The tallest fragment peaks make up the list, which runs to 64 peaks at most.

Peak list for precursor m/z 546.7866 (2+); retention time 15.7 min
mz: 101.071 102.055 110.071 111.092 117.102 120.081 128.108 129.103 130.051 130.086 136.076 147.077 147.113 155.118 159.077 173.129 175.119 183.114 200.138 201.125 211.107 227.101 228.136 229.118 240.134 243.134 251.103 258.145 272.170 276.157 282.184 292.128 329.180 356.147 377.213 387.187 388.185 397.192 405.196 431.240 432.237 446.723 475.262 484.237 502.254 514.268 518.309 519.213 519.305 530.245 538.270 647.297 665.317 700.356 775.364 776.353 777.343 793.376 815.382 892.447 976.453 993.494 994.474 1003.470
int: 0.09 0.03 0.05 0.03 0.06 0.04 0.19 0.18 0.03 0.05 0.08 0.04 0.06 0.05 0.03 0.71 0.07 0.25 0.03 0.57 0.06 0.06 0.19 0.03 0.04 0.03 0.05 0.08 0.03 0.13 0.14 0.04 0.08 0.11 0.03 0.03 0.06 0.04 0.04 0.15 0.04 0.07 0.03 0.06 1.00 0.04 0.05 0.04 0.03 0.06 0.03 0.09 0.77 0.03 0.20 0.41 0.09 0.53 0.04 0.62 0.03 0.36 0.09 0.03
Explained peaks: 147.113: y1; 276.157: y2; 405.196: y3; 502.254: y4; 665.317: y5; 793.376: y6; 397.192: y6^2; 892.447: y7; 446.723: y7^2; 993.494: y8; 201.125: b2; 129.103: y1-18; 130.086: y1-17; 258.145: y2-18; 387.187: y3-18; 775.364: y6-18; 776.353: y6-17; 388.185: y6-18^2; 183.114: b2-18; 282.184: b3-18; 173.129: a2; 538.270: parent-17^2; 228.136: int VQ; 292.128: int QY; 356.147: int PEE; 519.213: int YPEE; 101.071: imm(Q); 102.055: imm(E); 136.076: imm(Y)
ID: VTVQYPEEK
Confidence in the match: 99%
Close rivals: n/a
Modifications: none
Calculated mass: 1091.5499 Da
Share of listed intensity explained: 79%
Bond coverage: 8 of 8
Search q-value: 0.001

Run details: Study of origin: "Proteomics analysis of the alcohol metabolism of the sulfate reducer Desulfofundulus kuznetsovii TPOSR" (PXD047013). The sample was sourced from Desulfofundulus sp. TPOSR. Sample details: strain: TPOSR (DSM 110707); genome: GCF_011393055.1; material: cells; treatment: methanol (20 mM) as electron donor; time: mid-exponential phase. Digest: trypsin. Spectra were acquired by HCD fragmentation; the instrument was Orbitrap Exploris 480.